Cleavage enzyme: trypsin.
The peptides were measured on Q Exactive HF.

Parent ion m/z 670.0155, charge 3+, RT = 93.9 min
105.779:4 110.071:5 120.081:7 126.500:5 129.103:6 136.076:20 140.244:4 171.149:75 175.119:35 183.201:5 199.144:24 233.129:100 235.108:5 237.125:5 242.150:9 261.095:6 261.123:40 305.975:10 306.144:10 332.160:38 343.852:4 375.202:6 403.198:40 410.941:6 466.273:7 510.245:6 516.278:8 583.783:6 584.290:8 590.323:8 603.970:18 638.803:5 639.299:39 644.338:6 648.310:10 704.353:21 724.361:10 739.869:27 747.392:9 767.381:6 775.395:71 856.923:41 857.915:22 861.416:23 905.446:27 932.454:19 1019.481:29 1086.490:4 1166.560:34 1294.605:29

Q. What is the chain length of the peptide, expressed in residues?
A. The peptide is 17 residues long.

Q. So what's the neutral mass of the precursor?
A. The calculation (m/z − 1.00728) × 3 returns 2007.025 Da.

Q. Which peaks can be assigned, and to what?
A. 233.129: int(PY-CO) | 171.149: a2 | 775.395: y13++ | 856.923: y14++ | 261.123: int(PY) | 403.198: int(PYAA) | 639.299: y10-NH3++ | 332.160: int(PYA) | 175.119: y1 | 1166.560: y9 | 1019.481: y8 | 1294.605: y10 | 739.869: y12++ | 905.446: y15++ | 199.144: b2 | 861.416: y6 | 704.353: y11++ | 136.076: Y immonium | 932.454: y7 | 603.970: y15+++ | 306.144: int(YAA) | 724.361: y5 | 242.150: int(IQ) | 584.290: y9++ isotope | 516.278: int(PYAAI) | 466.273: y3 | 120.081: F immonium | 583.783: y9++ | 510.245: y8++ | 644.338: int(PYAAIQ) | 638.803: y10-H2O++ | 110.071: H immonium | 235.108: int(YA)

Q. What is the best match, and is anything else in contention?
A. VVPYAAIQFSAHEEYKR - 99%